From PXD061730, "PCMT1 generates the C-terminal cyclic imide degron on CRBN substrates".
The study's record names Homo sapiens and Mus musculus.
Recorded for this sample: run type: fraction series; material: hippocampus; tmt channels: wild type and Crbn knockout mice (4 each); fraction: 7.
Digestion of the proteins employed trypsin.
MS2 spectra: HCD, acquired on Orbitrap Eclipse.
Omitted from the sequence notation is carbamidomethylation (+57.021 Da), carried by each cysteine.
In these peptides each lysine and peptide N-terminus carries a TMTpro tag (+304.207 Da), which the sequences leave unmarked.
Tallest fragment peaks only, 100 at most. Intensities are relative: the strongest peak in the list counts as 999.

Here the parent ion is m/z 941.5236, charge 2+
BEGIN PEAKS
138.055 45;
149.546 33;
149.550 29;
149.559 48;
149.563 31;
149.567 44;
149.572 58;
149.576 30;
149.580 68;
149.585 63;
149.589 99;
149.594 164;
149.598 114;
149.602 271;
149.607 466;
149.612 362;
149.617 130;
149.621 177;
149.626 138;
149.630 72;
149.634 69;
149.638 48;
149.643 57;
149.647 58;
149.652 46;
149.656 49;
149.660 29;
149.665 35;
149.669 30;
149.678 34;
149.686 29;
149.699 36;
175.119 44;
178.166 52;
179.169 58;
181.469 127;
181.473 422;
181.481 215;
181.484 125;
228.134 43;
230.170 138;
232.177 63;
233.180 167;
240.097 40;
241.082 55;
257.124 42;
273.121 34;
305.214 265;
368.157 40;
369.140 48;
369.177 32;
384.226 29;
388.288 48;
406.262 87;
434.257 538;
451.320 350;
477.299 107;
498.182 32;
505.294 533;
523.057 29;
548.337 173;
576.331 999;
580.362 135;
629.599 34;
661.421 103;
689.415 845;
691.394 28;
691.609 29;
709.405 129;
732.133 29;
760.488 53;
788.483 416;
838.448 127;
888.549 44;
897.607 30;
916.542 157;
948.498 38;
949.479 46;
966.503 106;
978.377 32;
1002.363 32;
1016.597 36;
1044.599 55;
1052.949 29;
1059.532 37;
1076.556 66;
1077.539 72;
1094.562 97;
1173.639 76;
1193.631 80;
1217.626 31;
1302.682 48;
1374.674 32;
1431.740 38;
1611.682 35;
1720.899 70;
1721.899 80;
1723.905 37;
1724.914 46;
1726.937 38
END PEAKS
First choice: EAALVQQEEEK
Reliability: 99%
Lower-ranked matches: none
Formula: C69[13C]14H138N16[15N]4O28; Monoisotopic mass: 1881.0341 Da; Bond coverage: 10 of 10; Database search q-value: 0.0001; Observed mass: 1881.033 Da; Residues the ladder does not order: none
Fragment ions:
228.134 → VQ internal
257.124 → QQ internal
305.214 → cleaved tag
406.262 → a1
434.257 → b1
451.320 → y1
477.299 → a2
505.294 → b2
548.337 → a3
576.331 → b3
580.362 → y2
661.421 → a4
689.415 → b4
691.394 → y3-18
709.405 → y3
760.488 → a5
788.483 → b5
838.448 → y4
888.549 → a6
916.542 → b6
948.498 → y5-18
949.479 → y5-17
966.503 → y5
1044.599 → b7
1076.556 → y6-18
1077.539 → y6-17
1094.562 → y6
1173.639 → b8
1193.631 → y7
1302.682 → b9
1431.740 → b10